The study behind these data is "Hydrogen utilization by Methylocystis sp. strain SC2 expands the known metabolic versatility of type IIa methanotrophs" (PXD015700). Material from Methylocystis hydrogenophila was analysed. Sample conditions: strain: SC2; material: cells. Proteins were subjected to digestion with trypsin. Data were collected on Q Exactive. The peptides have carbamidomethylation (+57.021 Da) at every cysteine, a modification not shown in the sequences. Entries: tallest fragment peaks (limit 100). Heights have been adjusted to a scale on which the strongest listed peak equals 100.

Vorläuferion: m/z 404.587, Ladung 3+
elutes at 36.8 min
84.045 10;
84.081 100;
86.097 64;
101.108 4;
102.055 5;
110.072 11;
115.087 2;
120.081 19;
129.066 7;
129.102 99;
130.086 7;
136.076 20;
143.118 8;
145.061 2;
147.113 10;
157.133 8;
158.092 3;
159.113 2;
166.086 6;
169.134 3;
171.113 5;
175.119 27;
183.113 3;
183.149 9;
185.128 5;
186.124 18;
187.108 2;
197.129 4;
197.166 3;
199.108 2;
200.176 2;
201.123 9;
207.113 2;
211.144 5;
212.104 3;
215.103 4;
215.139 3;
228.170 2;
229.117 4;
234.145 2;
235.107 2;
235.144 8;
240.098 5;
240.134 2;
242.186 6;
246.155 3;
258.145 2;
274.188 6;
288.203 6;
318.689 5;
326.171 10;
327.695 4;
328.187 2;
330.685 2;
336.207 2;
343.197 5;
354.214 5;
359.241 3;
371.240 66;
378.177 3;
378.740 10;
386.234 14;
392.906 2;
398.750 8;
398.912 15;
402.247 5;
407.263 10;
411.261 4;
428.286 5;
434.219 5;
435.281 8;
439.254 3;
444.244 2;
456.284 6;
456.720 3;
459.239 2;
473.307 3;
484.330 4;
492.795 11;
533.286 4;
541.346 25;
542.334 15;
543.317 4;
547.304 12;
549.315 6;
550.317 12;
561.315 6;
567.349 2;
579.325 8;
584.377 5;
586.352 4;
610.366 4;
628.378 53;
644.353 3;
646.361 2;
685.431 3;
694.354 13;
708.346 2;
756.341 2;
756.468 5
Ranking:
#1 KVDLKSGLPVR: 99%
Modifications: none
Molecular formula: C54H98N16O15
Theoretical neutral mass: 1210.7398 Da
Matched intensity: 57%
Bond coverage: 9 of 10
Peak annotations:
84.081 K-NH3 immonium
86.097 L/I immonium
101.108 a1
143.118 int GL-CO
145.061 int SG
158.092 y1-NH3
169.134 int PV-CO
171.113 int GL
175.119 y1
186.124 y3^2
187.108 int VD-CO
197.129 int PV
200.176 a2
201.123 int DL-CO
211.144 b2-NH3
215.103 int VD
228.170 b2
229.117 int DL
240.134 int SGL-H2O
242.186 int LK
258.145 int SGL
274.188 y2
326.171 b3-NH3
327.695 b6-NH3^2
328.187 int VDL
336.207 b6^2
343.197 b3
354.214 y3-NH3
371.240 y3
378.740 y7^2
398.912 p-NH3^3
428.286 a4
435.281 y8^2
439.254 b4-NH3
444.244 int DLKS
456.284 b4
492.795 y9^2
541.346 y5
542.334 y10^2
567.349 b5-NH3
584.377 b5
610.366 y6-H2O
628.378 y6
756.468 y7